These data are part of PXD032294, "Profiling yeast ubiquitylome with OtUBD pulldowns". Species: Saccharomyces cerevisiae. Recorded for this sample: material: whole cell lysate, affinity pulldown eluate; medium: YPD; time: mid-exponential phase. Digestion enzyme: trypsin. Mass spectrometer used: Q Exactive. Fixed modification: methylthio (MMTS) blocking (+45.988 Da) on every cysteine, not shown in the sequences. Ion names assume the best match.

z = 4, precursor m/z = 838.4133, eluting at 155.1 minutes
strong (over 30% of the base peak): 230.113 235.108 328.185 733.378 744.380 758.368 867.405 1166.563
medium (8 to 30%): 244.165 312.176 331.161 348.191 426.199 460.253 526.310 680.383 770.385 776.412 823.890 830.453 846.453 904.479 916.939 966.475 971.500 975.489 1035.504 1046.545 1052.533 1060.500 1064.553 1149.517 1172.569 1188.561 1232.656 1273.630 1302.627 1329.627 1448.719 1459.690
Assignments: 312.176 = y2+ +HR; 526.310 = y4+ +TL; 744.380 = y6+ +AM(ox); 971.500 = y8+ +NI; 1172.569 = y10+ +SN; 1273.630 = y11+ +T; 758.368 = y14++ +GGQ; 823.890 = y15++ +M; 867.405 = y16++ +S; 916.939 = y17++ +V; 966.475 = y18++ +V; 1188.561 = y23++; 328.185 = b3+ +VLD; 733.378 = b6+ +IYE; 846.453 = b7+ +I; 975.489 = b8+ +E; 680.383 = y6-CH4SO+; 1035.504 = y20-H2O++; 1302.627 = b12-H2O+; 230.113 = internal QT; 331.161 = internal SSGV
Likeliest peptide: VLDIYEIENSSGVVVSMGGQTSNNIAM(ox)TLHR (confidence 99%)
Mods: oxidation on M27
Chemical formula: C141H232N40O50S2
Mass error: -1.2 ppm
Bond coverage: 15 of 30
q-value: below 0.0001
Taxon: Saccharomyces cerevisiae
Order not shown by the fragments: V1-D3, I4-E6, N9-V13, G18-Q20, S22-N23, N24-I25, A26-M27, T28-L29, H30-R31